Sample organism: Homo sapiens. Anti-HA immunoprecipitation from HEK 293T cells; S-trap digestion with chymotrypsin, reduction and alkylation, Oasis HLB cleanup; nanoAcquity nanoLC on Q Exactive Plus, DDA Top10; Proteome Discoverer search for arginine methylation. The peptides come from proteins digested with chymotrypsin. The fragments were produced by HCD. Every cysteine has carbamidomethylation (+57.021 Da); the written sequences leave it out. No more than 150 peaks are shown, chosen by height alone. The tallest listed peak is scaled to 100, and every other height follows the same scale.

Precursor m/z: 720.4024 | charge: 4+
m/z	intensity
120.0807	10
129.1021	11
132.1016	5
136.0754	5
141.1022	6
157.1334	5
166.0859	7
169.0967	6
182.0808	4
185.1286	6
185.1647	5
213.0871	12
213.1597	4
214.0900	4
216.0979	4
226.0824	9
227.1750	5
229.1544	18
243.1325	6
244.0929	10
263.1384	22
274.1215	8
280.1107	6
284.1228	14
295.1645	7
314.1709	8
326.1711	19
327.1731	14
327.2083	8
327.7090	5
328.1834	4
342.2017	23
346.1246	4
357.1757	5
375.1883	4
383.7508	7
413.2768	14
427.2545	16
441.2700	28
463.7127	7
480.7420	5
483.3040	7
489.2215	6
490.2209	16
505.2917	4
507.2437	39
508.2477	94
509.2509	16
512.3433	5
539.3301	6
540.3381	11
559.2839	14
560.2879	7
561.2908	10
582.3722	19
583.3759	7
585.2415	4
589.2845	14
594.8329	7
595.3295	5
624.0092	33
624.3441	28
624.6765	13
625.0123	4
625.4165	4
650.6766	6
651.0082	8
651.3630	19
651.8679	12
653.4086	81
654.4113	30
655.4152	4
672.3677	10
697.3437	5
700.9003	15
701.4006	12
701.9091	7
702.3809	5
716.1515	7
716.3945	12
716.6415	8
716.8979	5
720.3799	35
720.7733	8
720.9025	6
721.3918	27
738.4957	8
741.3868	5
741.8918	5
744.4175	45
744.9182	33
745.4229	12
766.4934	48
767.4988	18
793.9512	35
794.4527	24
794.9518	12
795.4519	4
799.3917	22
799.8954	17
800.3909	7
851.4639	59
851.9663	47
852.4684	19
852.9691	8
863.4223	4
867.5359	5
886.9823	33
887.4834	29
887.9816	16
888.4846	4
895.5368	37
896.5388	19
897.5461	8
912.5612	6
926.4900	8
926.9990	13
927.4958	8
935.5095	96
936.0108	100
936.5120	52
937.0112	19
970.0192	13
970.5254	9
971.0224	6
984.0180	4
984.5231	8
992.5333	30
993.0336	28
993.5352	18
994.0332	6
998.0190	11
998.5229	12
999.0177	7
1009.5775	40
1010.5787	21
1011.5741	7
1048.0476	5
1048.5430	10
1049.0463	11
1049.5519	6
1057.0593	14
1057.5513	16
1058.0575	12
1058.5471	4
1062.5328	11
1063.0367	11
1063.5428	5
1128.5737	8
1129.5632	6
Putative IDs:
#1 AARAIVAIENPADVSVISSRNTGQRAVL 99%
PTMs: none; Elemental formula: C122H212N40O40; Theoretical neutral mass: 2877.5785 Da; Precursor mass error: +0.7 ppm; Share of listed intensity explained: 62%; Bond coverage: 13 of 27; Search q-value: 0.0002; Neutral mass: 2877.580 Da; Order not fixed by the main ion series: A1-I5, I17-V27
Assignments: 936.0108 y18++ M+1 | 935.5095 y18++ | 653.4086 b7 | 851.4639 y16++ | 936.5120 y18++ M+2 | 766.4934 b8 | 851.9663 y16++ M+1 | 744.4175 y14++ | 1009.5775 b10 | 895.5368 b9 | 793.9512 y15++ | 744.9182 y14++ M+1 | 624.0092 y18+++ | 886.9823 y17++ | 992.5333 y19++ | 654.4113 b7 M+1 | 887.4834 y17++ M+1 | 624.3441 y18+++ M+1 | 993.0336 y19++ M+1 | 794.4527 y15++ M+1 | 1010.5787 b10 M+1 | 852.4684 y16++ M+2 | 651.3630 y12++ | 582.3722 b6 | 937.0112 y18++ M+3 | 896.5388 b9 M+1 | 767.4988 b8 M+1 | 993.5352 y19++ M+2 | 887.9816 y17++ M+2 | 700.9003 y13++ | 284.1228 internal-PAD | 1057.0593 y20++ | 624.6765 y18+++ M+2 | 926.9990 y18-NH3++ | 794.9518 y15++ M+2 | 745.4229 y14++ M+2 | 701.4006 y13++ M+1 | 651.8679 y12++ M+1 | 1049.0463 y20-NH3++ M+1 | 244.0929 internal-EN | 1048.5430 y20-NH3++ | 226.0824 internal-EN-H2O | 738.4957 a8 | 327.2083 b7++ | 927.4958 y18-NH3++ M+1 | 984.5231 y19-NH3++ M+1 | 852.9691 y16++ M+3 | 897.5461 b9 M+2 | 314.1709 internal-AIE | 716.1515 p-NH3++++ | 483.3040 b5 | 383.7508 b8++ | 583.3759 b6 M+1 | 1011.5741 b10 M+2 | 1049.5519 y20-NH3++ M+2 | 185.1286 internal-AI | 169.0967 internal-PA | 243.1325 internal-IE | 141.1022 internal-PA-CO | 994.0332 y19++ M+3 | 132.1016 y1 | 1048.0476 y20-H2O++ | 327.7090 b7++ M+1 | 357.1757 internal-IEN | 157.1334 internal-AI-CO | 867.5359 a9 | 625.0123 y18+++ M+3 | 795.4519 y15++ M+3 | 216.0979 internal-NT | 625.4165 a7 | 984.0180 y19-NH3++ | 213.1597 y2-H2O | 505.2917 b10++ | 655.4152 b7 M+2 | 888.4846 y17++ M+3